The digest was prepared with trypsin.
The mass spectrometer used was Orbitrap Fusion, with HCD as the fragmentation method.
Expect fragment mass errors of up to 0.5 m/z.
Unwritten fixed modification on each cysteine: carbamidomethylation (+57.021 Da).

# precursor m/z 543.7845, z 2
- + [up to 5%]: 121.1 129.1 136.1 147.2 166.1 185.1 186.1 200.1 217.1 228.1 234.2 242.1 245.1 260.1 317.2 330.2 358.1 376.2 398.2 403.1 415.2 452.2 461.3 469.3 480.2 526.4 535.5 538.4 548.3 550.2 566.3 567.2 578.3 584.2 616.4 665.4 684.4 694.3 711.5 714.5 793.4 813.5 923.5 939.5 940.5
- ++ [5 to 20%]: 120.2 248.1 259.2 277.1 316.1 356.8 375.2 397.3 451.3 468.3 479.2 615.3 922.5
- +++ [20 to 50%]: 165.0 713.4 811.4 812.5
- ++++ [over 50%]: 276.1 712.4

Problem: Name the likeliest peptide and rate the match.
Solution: FQVPFAYSK (confidence 99%)

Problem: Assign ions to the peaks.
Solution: 129.1 (y1-H2O); 136.1 (immonium Y); 147.2 (y1); 217.1 (y2-NH3); 234.2 (y2); 248.1 (a2); 259.2 (b2-NH3); 276.1 (b2); 356.8 (y6++); 358.1 (b3-NH3); 375.2 (b3); 376.2 (b3 isotope); 397.3 (y3); 398.2 (y3 isotope); 451.3 (y4-NH3); 452.2 (y4-NH3 isotope); 468.3 (y4); 469.3 (y4 isotope); 615.3 (y5); 616.4 (y5 isotope); 694.3 (y6-H2O); 712.4 (y6); 713.4 (y6 isotope); 793.4 (y7-H2O); 811.4 (y7); 812.5 (y7 isotope)

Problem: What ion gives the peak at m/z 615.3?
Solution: The ion observed at m/z 615.3 is y5. It represents the last 5 residues (FAYSK), charge 1+.

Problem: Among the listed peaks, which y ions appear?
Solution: y1, y2, y3, y4, y5, y6 and y7.